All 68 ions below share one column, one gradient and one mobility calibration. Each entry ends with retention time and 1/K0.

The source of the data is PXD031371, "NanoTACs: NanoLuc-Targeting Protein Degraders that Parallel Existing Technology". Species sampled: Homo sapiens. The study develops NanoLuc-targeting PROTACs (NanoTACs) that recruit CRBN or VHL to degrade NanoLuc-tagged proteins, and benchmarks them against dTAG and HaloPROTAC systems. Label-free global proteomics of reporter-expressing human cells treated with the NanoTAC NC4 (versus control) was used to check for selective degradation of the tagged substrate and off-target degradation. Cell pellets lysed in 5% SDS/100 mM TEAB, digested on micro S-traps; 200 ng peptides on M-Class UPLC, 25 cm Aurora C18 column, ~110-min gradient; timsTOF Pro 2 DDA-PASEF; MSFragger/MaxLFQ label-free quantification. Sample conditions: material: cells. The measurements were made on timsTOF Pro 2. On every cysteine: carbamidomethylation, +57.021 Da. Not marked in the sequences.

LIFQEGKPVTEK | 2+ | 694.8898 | 50.4 min | 0.965
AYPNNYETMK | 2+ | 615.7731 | 43.9 min | 0.882
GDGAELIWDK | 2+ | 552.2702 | 68.1 min | 0.847
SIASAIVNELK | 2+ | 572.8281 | 90.5 min | 0.885
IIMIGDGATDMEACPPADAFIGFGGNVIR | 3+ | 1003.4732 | 109.5 min | 1.155
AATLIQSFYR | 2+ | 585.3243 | 78.9 min | 0.872
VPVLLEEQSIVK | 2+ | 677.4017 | 83.7 min | 0.977
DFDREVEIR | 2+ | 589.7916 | 52.3 min | 0.899
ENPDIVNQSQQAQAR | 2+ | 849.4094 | 43.2 min | 1.017
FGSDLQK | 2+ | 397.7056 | 34.8 min | 0.701
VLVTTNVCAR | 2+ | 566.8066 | 48.0 min | 0.866
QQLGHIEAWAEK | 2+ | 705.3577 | 56.4 min | 0.986
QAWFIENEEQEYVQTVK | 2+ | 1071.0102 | 94.0 min | 1.179
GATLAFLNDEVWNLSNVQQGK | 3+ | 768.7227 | 106.2 min | 0.979
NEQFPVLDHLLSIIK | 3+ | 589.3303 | 111.2 min | 0.833
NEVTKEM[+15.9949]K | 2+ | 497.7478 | 52.1 min | 0.812
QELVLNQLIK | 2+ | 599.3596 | 84.5 min | 0.918
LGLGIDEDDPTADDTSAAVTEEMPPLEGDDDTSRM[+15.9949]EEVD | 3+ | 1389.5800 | 100.5 min | 1.163
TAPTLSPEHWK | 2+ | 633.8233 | 50.4 min | 0.931
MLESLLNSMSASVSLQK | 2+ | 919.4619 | 100.6 min | 1.126
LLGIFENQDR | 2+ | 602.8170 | 78.8 min | 0.890
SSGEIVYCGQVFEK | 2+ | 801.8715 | 69.0 min | 1.007
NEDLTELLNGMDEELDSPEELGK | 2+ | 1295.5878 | 109.8 min | 1.283
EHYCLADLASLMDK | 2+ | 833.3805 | 94.2 min | 1.042
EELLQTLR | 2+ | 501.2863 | 63.9 min | 0.829
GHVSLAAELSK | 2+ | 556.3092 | 45.0 min | 0.865
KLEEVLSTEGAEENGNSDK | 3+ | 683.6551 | 50.5 min | 0.835
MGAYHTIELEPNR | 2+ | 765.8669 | 55.9 min | 0.989
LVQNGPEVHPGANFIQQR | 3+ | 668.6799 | 61.1 min | 0.855
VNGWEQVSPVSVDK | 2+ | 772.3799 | 71.8 min | 0.973
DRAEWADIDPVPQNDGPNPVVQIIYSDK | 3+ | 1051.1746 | 104.4 min | 1.035
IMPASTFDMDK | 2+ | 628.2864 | 66.3 min | 0.913
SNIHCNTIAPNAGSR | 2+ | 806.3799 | 35.1 min | 1.003
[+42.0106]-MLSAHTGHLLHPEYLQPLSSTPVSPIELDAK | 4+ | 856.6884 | 100.5 min | 1.045
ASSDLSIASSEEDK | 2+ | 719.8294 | 47.4 min | 0.954
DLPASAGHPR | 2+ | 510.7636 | 36.4 min | 0.833
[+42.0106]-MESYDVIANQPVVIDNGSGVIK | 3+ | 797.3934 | 103.7 min | 1.036
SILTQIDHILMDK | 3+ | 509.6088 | 104.8 min | 0.805
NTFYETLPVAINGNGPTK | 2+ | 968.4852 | 88.6 min | 1.118
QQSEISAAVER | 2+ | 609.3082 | 42.5 min | 0.893
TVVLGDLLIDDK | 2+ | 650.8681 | 94.0 min | 0.945
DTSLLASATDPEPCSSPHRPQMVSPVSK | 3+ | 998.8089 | 72.5 min | 1.045
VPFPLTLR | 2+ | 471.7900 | 84.9 min | 0.815
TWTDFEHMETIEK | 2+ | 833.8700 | 79.6 min | 1.049
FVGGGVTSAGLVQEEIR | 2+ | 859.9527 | 81.0 min | 1.055
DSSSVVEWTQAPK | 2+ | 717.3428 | 67.3 min | 0.966
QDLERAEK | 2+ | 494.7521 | 43.5 min | 0.821
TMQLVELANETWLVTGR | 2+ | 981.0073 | 107.0 min | 1.142
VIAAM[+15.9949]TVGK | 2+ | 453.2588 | 43.9 min | 0.770
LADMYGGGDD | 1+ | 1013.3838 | 55.5 min | 1.387
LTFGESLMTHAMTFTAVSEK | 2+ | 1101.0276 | 99.2 min | 1.275
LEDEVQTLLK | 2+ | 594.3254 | 74.9 min | 0.894
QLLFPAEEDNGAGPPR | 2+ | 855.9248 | 74.7 min | 1.040
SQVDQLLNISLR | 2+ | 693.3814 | 102.6 min | 0.952
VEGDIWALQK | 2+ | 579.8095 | 71.6 min | 0.869
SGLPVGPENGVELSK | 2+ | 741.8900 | 69.2 min | 0.956
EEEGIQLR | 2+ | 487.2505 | 44.3 min | 0.809
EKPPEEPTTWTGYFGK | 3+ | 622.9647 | 75.7 min | 0.796
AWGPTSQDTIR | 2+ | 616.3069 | 53.5 min | 0.891
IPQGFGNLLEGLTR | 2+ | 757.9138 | 102.2 min | 1.007
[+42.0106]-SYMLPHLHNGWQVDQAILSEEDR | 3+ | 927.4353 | 99.8 min | 1.037
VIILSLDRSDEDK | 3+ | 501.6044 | 65.8 min | 0.796
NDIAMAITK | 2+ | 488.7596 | 52.8 min | 0.789
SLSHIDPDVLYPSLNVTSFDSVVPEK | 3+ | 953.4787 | 103.2 min | 1.001
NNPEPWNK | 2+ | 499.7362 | 39.0 min | 0.773
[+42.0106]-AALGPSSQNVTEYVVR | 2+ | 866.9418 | 90.8 min | 1.123
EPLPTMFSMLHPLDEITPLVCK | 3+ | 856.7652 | 111.4 min | 0.976
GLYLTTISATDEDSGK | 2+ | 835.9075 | 74.8 min | 1.040